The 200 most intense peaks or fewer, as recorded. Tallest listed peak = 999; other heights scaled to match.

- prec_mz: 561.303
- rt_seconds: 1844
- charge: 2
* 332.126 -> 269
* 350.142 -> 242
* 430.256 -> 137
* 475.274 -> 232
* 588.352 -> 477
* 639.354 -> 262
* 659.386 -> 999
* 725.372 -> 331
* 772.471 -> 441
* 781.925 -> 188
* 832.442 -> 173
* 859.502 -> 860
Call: DFSLALK[Carbamidomethyl]DR (confidence 0.65) / DFSLALKD[Carbamidomethyl]R (confidence 0.05)
Localization is not certain.
Neutral mass: 1120.591 Da
Fragment annotation for the leading candidate:
| m/z | ion |
|---|---|
| 332.126 | b3-H2O |
| 430.256 | y7^2 |
| 588.352 | y4 |
| 659.386 | y5 |
| 772.471 | y6 |
| 859.502 | y7 |

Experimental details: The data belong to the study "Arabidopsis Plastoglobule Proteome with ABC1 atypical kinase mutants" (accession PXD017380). The sample was obtained from Arabidopsis thaliana. Conditions of this sample: strain: Col-0; time: 2.5 weeks growth; medium: soil, 16 hour photoperiod. Proteolysis: trypsin. Spectra were acquired on Q Exactive.